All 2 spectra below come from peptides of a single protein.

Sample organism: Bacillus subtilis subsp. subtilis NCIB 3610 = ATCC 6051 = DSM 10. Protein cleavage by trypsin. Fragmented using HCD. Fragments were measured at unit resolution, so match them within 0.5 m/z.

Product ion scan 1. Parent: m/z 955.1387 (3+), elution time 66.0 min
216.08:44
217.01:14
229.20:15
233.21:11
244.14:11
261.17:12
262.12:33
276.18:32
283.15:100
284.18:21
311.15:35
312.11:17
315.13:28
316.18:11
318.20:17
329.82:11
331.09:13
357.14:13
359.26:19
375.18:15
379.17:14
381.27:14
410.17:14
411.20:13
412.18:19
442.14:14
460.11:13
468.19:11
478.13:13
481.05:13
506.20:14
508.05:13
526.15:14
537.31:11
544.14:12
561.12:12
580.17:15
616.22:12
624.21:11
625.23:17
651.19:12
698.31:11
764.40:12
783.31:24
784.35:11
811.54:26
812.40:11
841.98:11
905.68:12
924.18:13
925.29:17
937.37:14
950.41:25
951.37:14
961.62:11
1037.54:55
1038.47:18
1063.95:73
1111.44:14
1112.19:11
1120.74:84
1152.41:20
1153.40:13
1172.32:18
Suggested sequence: FYTNVLGFLNEHIYDSPFSLTETR
P(correct): 99%
Interpreted peaks:
| m/z | ion |
|---|---|
| 276.18 | y2 |
| 283.15 | a2 |
| 311.15 | b2 |
| 412.18 | b3 |
| 506.20 | y4 |
| 526.15 | b4 |
| 625.23 | b5 |
| 783.31 | y13^2 |
| 950.41 | y8 |
| 951.37 | y8 isotope |
| 961.62 | y16^2 |
| 1037.54 | y9 |
| 1063.95 | y18^2 |
| 1152.41 | y10 |
| 1153.40 | y10 isotope |

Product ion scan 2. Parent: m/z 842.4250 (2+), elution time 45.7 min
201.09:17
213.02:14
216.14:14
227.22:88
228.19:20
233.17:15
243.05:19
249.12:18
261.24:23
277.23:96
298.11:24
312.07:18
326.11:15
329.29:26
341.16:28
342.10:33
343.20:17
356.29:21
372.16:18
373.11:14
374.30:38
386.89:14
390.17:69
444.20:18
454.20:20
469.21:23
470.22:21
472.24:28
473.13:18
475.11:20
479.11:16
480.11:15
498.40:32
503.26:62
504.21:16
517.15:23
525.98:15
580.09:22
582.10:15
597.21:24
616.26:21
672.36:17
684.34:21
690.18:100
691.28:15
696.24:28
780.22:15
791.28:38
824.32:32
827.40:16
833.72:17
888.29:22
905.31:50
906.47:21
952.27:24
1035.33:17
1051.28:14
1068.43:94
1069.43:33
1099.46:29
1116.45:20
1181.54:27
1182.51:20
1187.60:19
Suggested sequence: ILFEIYNTPNC(+57.02)TAK
P(correct): 99%
Interpreted peaks:
| m/z | ion |
|---|---|
| 201.09 | y2-NH3 |
| 227.22 | b2 |
| 356.29 | b3-H2O |
| 374.30 | b3 |
| 475.11 | a4 |
| 479.11 | y4 |
| 503.26 | b4 |
| 504.21 | b4 isotope |
| 616.26 | b5 |
| 672.36 | y6-H2O |
| 690.18 | y6 |
| 691.28 | y6 isotope |
| 791.28 | y7 |
| 833.72 | precursor-H2O^2 |
| 905.31 | y8 |
| 906.47 | y8 isotope |
| 1068.43 | y9 |
| 1069.43 | y9 isotope |
| 1181.54 | y10 |
| 1182.51 | y10 isotope |
| 1187.60 | b10-H2O |

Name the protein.
Putative HTH-type DNA-binding domain-containing acetyltransferase YbfA (ybfA, O31443).

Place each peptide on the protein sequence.
FYTNVLGFLNEHIYDSPFSLTETR (18-41), ILFEIYNTPNCTAK (42-55).

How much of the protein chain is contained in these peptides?
12% (38 of 305 residues).